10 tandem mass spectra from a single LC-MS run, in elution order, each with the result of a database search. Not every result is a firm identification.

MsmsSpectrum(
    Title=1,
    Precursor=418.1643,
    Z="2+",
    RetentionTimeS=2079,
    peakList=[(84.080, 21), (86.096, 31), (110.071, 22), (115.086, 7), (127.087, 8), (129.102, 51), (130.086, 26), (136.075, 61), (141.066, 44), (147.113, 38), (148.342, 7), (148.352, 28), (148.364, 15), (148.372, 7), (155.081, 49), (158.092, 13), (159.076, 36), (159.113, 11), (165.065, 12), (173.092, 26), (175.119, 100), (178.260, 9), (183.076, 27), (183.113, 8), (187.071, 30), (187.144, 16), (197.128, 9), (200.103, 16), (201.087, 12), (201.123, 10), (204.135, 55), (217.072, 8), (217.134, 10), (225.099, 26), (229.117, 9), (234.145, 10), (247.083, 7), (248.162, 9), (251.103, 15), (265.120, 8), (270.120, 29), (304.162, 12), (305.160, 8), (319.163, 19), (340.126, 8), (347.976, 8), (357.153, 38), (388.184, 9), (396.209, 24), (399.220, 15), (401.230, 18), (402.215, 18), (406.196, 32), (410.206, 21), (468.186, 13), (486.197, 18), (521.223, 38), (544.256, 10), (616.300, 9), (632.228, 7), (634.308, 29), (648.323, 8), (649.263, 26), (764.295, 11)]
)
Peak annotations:
y2+: 270.120
y3+: 357.153
y4+: 486.197
y5+: 649.263
y6+: 764.295
b2+: 187.071
y3-NH3+: 340.126
y4-H2O+: 468.186
y5-NH3+: 632.228
a2+: 159.076
immonium H: 110.071
immonium Y: 136.075
Top candidate: ADYESHN, 0.98
Molecular formula: C34H46N10O15
Calculated monoisotopic mass: 834.3144 Da
Bond coverage: 5 of 6
Specificity: one end was not made by the enzyme
Order taken from the database: H6-N7

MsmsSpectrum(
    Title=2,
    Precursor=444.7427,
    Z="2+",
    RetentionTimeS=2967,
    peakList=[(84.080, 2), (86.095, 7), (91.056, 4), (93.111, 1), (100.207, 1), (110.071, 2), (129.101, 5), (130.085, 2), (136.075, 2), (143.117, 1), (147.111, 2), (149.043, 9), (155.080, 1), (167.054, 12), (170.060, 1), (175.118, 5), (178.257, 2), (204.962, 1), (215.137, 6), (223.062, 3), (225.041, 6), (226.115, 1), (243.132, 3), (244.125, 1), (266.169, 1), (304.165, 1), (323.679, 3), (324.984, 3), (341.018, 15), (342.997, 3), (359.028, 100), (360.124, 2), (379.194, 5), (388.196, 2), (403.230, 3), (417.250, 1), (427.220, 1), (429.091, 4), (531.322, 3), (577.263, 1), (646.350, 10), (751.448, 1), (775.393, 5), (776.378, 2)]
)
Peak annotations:
y1+: 175.118
y2+: 304.165
y3+: 403.230
y4+: 531.322
y4++: 266.169
y5+: 646.350
y5++: 323.679
y6+: 775.393
y6++: 388.196
b2+: 243.132
y6-H2O++: 379.194
a2+: 215.137
immonium K-NH3: 84.080
immonium L/I: 86.095
Top candidate: LEDKVER, 0.99
Molecular formula: C37H65N11O14
Calculated monoisotopic mass: 887.4712 Da
Bond coverage: 6 of 6
Specificity: one end was not made by the enzyme
Order taken from the database: none

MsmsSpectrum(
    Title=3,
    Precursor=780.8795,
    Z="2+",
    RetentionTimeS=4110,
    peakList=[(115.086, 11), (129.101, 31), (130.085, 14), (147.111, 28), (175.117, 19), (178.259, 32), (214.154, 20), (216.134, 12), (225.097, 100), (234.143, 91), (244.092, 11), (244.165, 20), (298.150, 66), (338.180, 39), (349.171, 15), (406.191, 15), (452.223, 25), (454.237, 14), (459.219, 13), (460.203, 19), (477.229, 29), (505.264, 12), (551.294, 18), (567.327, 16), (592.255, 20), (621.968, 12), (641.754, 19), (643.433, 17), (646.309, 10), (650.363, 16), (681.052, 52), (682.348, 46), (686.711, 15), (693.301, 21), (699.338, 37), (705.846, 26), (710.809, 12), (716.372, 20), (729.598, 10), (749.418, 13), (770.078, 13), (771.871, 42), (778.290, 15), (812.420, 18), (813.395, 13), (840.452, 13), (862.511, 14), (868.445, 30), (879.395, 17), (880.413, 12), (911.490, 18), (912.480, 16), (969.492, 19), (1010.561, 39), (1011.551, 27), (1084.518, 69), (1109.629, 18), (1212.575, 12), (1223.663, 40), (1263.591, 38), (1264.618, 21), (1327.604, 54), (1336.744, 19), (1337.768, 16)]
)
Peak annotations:
y1+: 147.111
y2+: 234.143
y3+: 349.171
y4+: 477.229
y5+: 592.255
y6+: 693.301
y8+: 879.395
y12+: 1263.591
b2+: 298.150
b4+: 454.237
b5+: 567.327
b6+: 682.348
b8+: 868.445
b9+: 969.492
b10+: 1084.518
b11+: 1212.575
b12+: 1327.604
y1-H2O+: 129.101
y1-NH3+: 130.085
y2-H2O+: 216.134
y4-H2O+: 459.219
y4-NH3+: 460.203
a8+: 840.452
precursor-H2O++: 771.871
internal DQ: 244.092
Top candidate: (+26.02)-RDGVLDSVTDQDSK, 0.75; alternatively something unlisted, 0.25

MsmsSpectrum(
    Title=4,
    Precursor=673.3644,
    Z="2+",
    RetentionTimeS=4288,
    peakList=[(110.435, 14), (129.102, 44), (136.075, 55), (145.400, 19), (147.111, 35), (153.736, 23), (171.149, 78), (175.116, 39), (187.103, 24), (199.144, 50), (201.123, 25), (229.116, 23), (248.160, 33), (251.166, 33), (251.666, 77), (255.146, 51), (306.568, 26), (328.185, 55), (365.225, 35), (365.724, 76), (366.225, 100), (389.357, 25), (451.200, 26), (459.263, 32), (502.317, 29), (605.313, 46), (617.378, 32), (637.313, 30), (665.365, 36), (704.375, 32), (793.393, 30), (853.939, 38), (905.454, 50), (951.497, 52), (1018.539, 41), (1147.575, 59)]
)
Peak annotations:
y1+: 147.111
y2+: 248.160
y5+: 605.313
y6+: 704.375
y8+: 905.454
y9+: 1018.539
y10+: 1147.575
b2+: 199.144
b3+: 328.185
y1-H2O+: 129.102
a2+: 171.149
Top candidate: VVELNSVN(+0.98)EITK, 0.95
Molecular formula: C58H100N14O22
Calculated monoisotopic mass: 1344.7137 Da
Bond coverage: 7 of 11
Order taken from the database: N5-S6, N8-I10

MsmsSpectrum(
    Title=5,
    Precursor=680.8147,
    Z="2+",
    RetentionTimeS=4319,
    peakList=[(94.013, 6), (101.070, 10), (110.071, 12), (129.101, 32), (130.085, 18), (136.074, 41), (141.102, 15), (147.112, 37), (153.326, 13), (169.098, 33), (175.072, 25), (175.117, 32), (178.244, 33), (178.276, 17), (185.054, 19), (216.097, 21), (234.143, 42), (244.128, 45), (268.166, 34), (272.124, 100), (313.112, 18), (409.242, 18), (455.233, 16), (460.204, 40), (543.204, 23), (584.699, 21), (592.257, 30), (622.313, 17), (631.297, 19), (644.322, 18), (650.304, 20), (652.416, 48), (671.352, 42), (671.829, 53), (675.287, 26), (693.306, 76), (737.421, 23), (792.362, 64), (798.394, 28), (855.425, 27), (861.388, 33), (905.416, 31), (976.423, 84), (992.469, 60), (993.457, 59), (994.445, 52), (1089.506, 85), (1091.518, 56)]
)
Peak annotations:
y1+: 147.112
y2+: 234.143
y5+: 592.257
y6+: 693.306
y7+: 792.362
y8+: 861.388
y9+: 976.423
y10+: 1089.506
b3+: 272.124
y1-H2O+: 129.101
y1-NH3+: 130.085
y4-NH3+: 460.204
y6-H2O+: 675.287
b7-H2O+: 650.304
b10-H2O+: 994.445
a3+: 244.128
internal S(-18.01)V-CO: 141.102
internal S(-18.01)V: 169.098
internal DS(-18.01): 185.054
immonium Q: 101.070
Top candidate: DGVLDS(-18.01)VTDQDSK, 0.80; alternatively something unlisted, 0.20

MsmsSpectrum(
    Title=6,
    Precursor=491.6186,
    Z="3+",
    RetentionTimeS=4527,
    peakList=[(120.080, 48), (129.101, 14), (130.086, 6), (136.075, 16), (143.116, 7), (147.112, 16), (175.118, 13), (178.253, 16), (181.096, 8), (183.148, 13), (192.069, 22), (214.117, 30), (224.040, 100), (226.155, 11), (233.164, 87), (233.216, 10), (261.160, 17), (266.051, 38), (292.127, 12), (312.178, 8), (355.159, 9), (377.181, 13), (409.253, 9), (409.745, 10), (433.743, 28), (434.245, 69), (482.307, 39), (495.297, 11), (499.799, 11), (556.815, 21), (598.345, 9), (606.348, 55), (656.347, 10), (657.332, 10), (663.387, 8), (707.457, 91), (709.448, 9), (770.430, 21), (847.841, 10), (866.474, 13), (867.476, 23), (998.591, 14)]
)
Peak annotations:
y1+: 175.118
y4+: 482.307
y6+: 707.457
y8+: 998.591
y8++: 499.799
y9++: 556.815
y10++: 606.348
b2+: 261.160
y7-NH3++: 409.745
a2+: 233.164
internal PK: 226.155
internal YQ: 292.127
internal VNY: 377.181
immonium F: 120.080
immonium Y: 136.075
Top candidate: FIVNYQPKPPIR with an M+1 precursor, 0.99
Molecular formula: C71H110N18O16
Calculated monoisotopic mass: 1470.8347 Da
Bond coverage: 6 of 11
Order taken from the database: F1-I2, Y5-Q6, P7-K8, P9-I11

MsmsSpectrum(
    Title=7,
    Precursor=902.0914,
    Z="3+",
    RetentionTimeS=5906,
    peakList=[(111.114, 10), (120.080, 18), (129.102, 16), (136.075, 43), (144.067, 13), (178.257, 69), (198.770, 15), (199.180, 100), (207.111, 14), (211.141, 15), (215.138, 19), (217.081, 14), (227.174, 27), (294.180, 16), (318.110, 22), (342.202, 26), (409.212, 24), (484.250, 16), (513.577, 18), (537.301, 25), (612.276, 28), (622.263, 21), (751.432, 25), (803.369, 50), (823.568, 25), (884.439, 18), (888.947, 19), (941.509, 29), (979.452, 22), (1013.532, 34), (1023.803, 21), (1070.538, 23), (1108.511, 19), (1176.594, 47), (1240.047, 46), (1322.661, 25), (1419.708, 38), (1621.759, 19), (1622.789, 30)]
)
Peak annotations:
y3+: 409.212
y4+: 537.301
y6+: 751.432
y8+: 1013.532
y9+: 1176.594
y12+: 1419.708
y14+: 1621.759
b2+: 227.174
b3+: 342.202
y1-H2O+: 129.102
a2+: 199.180
internal TL: 215.138
internal DT: 217.081
immonium F: 120.080
immonium Y: 136.075
Top candidate: IIDN(+0.98)GYAYATSDGSVYFDTLKFDK, 0.90
Molecular formula: C124H178N26O42
Calculated monoisotopic mass: 2703.2592 Da
Bond coverage: 9 of 23
Order taken from the database: N4-T10, S11-D12, G13-V15, F17-D18, T19-L20, F22-K24

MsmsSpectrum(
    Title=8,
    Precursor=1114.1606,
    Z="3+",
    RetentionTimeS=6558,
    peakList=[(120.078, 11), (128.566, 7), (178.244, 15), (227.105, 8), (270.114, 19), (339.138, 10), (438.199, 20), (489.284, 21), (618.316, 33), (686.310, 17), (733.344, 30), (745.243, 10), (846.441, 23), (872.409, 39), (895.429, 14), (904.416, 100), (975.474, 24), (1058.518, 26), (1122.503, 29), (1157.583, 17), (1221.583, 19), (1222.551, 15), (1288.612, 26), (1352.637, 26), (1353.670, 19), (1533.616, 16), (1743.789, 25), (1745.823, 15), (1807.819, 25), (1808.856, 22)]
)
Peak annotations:
y4+: 489.284
y5+: 618.316
y6+: 733.344
y7+: 846.441
y8+: 975.474
y9+: 1122.503
y10+: 1221.583
y11+: 1352.637
y16+: 1807.819
y16++: 904.416
y9-CH4SO+: 1058.518
y10-CH4SO+: 1157.583
y16-CH4SO++: 872.409
immonium F: 120.078
Top candidate: WTYEEFESFTNVPN(+0.98)GSVMVM(+15.99)ELDESINR, 0.90
Molecular formula: C146H214N34O52S2
Calculated monoisotopic mass: 3339.4588 Da
Bond coverage: 9 of 27
Order taken from the database: W1-V12, P13-V17, S25-R28

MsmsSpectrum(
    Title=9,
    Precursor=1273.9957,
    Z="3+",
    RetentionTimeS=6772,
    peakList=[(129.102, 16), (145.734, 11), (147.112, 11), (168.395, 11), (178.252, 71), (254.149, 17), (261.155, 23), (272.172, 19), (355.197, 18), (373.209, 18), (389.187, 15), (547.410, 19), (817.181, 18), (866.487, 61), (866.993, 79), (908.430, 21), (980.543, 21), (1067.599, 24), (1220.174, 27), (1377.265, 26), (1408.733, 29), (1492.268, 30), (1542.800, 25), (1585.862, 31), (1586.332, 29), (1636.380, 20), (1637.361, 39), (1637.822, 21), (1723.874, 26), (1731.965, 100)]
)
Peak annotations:
y1+: 147.112
y2+: 261.155
y8+: 980.543
y9+: 1067.599
y12+: 1408.733
y15+: 1731.965
y15++: 866.487
y22++: 1220.174
y29++: 1585.862
y30++: 1636.380
b4+: 373.209
y1-H2O+: 129.102
b3-H2O+: 254.149
b4-H2O+: 355.197
internal LTC[+71.0371]: 389.187
y15++ isotope: 866.993
Top candidate: ASLTC[+71.0371]TSTTEAEIHAVSEAIPLLNNLSHLVQELNK with an M+2 precursor, 0.90

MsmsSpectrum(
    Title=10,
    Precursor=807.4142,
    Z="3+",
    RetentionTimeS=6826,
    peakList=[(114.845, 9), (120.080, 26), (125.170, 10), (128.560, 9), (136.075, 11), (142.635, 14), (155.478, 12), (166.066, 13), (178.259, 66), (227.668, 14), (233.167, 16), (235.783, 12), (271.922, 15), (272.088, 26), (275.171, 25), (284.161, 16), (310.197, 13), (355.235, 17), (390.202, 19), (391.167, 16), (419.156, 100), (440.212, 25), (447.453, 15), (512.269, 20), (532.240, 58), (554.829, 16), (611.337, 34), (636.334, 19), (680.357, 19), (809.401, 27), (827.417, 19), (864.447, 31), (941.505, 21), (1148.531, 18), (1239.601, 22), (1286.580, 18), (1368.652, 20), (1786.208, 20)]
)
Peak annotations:
y2+: 275.171
y5+: 636.334
y7+: 864.447
y10+: 1239.601
b3+: 284.161
b5+: 512.269
b6+: 611.337
b8+: 827.417
b7-H2O+: 680.357
b8-H2O+: 809.401
internal LIQ: 355.235
immonium F: 120.080
Top candidate: (+42.01)-LAGVEVSELIQM(+15.99)DLDLFDVQK, 0.40; alternatively something unlisted, 0.60

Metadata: Sample conditions: organism: Saccharomyces cerevisiae. Protease for the digest: trypsin. Fragment ions were generated by HCD.